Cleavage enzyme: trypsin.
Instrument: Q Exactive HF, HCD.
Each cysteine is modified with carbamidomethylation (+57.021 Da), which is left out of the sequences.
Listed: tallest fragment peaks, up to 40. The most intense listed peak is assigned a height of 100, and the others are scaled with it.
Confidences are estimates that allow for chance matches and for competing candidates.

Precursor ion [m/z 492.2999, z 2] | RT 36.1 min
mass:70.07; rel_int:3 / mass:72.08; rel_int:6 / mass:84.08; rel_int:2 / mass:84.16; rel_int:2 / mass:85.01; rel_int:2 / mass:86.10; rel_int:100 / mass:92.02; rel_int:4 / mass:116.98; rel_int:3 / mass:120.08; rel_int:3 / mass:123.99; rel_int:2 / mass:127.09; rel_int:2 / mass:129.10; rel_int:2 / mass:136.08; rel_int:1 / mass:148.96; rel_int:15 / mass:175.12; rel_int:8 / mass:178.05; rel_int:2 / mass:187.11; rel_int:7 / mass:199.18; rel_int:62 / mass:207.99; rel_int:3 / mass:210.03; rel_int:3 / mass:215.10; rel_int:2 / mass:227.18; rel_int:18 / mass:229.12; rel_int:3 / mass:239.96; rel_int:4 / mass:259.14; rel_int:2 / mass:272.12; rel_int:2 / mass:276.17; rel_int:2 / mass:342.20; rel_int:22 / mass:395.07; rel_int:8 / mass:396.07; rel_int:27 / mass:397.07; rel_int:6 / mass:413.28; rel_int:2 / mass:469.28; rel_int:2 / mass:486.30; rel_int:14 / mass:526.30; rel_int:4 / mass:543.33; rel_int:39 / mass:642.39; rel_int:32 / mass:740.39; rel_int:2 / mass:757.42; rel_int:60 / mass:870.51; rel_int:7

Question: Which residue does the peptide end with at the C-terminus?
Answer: Arginine, i.e. R.

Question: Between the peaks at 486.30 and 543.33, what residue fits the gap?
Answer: For a gap of 57.03, the match is glycine (G), with residue mass 57.02.

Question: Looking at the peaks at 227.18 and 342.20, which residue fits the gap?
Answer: Subtraction gives 115.02, which matches the residue mass of aspartate (D) (115.03).

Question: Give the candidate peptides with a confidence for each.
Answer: LLDVGPLTR (99%)

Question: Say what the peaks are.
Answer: 175.12 is y1; 276.17 is y2; 486.30 is y4; 543.33 is y5; 642.39 is y6; 757.42 is y7; 870.51 is y8; 227.18 is b2; 342.20 is b3; 259.14 is y2-17; 469.28 is y4-17; 526.30 is y5-17; 740.39 is y7-17; 199.18 is a2; 187.11 is internal DV-28; 215.10 is internal DV; 229.12 is internal LD; 272.12 is internal DVG; 70.07 is immonium P; 72.08 is immonium V; 86.10 is immonium L/I

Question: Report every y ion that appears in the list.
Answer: y1, y2, y4, y5, y6, y7 and y8.

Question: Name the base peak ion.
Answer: m/z: 86.10 | Ion: immonium L/I | Description: the immonium ion of leucine or isoleucine

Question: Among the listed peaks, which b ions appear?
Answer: b2 and b3.